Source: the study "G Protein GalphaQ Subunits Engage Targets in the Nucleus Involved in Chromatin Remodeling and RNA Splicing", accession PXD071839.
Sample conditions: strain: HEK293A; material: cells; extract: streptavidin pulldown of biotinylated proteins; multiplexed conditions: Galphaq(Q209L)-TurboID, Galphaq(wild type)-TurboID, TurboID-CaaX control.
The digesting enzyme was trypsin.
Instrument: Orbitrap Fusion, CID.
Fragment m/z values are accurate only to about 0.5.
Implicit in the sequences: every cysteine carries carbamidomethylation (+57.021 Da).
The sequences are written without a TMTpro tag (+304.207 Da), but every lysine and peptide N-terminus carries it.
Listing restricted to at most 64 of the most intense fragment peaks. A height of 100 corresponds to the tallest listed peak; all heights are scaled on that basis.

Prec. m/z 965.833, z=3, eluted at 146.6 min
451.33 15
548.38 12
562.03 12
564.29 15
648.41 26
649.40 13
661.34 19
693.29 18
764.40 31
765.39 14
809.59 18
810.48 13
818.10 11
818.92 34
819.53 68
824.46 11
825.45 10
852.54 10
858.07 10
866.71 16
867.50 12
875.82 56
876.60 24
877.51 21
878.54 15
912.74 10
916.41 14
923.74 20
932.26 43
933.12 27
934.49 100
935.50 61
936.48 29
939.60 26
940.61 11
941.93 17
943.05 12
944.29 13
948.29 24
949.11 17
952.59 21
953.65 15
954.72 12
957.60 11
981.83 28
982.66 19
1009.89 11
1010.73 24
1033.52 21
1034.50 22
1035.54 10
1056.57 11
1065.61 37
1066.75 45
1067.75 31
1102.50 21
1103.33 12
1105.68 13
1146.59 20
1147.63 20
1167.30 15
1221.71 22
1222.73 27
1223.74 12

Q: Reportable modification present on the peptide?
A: Modifications to report: none.

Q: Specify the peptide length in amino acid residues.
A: It contains 24 residues.

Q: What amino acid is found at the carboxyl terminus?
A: Residue: arginine (R).

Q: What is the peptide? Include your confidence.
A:
1. GEAVYQIGVEDNGLLVGLAEEEMR, 99%

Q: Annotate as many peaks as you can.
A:
mz,ion
934.49,y8
935.50,y8 iso1
875.82,b14++
1066.75,b18++
932.26,b15++
1065.61,b7
818.92,b13++
764.40,y6
981.83,b16++
1221.71,b9
952.59,b6
1033.52,y9
1146.59,y10
661.34,b4
693.29,y5
953.65,b6 iso1
564.29,y4
765.39,y6 iso1
1105.68,b8-NH3
824.46,b5

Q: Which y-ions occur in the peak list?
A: y4, y5, y6, y8, y9 and y10.

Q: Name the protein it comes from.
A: GTP-binding protein 2 (GTPBP2, Q9BX10), residues 98 to 121.

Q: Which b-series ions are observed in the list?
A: b4, b5, b6, b7, b9, b13, b14, b15, b16 and b18.

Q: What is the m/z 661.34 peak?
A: What appears at m/z 661.34 is b4, namely the first 4 residues (GEAV), charge 1+.